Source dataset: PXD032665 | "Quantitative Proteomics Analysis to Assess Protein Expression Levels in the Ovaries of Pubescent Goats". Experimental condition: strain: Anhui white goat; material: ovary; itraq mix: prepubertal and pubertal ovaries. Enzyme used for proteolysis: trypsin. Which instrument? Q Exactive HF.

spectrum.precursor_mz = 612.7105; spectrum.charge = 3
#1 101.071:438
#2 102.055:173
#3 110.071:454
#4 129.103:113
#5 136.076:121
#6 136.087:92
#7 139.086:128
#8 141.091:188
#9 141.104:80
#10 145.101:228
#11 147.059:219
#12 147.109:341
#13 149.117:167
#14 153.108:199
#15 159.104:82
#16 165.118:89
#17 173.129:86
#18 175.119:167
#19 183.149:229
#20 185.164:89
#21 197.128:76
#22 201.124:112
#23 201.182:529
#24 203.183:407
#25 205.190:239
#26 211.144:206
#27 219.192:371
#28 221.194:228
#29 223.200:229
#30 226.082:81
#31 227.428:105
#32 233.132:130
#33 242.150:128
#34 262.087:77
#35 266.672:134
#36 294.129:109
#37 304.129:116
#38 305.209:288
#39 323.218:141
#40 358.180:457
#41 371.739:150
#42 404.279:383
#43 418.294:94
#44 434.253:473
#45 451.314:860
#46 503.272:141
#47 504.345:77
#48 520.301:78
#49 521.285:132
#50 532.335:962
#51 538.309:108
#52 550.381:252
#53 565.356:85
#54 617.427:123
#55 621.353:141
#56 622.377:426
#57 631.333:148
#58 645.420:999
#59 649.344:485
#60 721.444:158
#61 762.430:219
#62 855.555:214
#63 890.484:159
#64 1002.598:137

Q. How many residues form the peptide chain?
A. The peptide has 11 residues.

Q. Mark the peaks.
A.
101.07: immonium Q
305.21: whole tag
358.18: internal PIM[+15.9949]
404.28: b1
451.31: y1
504.35: a2
532.34: b2
565.36: y2
617.43: a3
622.38: y3
645.42: b3
721.44: y4
855.56: b5

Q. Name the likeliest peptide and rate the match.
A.
1. [+304.2054]-VQIPIM[+15.9949]LVGNK[+304.2054] (99%)

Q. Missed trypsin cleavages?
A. Missed cleavages: none.

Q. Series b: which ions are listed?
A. b1, b2, b3 and b5.

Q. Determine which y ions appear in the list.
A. y1, y2, y3 and y4.